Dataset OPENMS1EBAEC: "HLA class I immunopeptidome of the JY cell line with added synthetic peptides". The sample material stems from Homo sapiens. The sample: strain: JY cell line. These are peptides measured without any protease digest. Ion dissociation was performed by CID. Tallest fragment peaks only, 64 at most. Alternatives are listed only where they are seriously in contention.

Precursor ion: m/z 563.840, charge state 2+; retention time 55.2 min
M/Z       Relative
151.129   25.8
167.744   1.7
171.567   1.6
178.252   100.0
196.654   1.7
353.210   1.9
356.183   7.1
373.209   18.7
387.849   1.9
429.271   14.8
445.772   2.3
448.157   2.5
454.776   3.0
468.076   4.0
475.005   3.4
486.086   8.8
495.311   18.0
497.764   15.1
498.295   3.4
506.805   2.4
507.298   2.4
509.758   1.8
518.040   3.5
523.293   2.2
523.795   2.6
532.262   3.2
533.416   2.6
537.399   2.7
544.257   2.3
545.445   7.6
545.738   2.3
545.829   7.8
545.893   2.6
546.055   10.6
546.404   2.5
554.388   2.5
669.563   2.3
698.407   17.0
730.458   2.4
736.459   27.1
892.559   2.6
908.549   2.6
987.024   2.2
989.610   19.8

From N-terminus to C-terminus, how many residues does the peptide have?
10 residues in total.

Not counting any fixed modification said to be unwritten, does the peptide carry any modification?
No modifications to list.

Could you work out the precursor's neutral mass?
The value is 1125.665 Da, the product of (m/z − 1.00728) and 2.

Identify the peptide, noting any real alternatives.
HPRPPIPLSL, probability 99%

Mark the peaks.
373.209 (b3-H2O) | 429.271 (y4) | 445.772 (b8-H2O^2) | 454.776 (b8^2) | 495.311 (y9^2) | 498.295 (b9^2) | 698.407 (b6) | 736.459 (y7) | 892.559 (y8) | 908.549 (b8) | 989.610 (y9)

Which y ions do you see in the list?
y4, y7, y8 and y9.

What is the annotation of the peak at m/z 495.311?
The identity of the m/z 495.311 peak is y9^2: the last 9 residues (PRPPIPLSL), charge 2+.

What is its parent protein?
IQ domain-containing protein K (IQCK, Q8N0W5), residues 202 to 211.

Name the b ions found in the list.
b6, b8 and b9.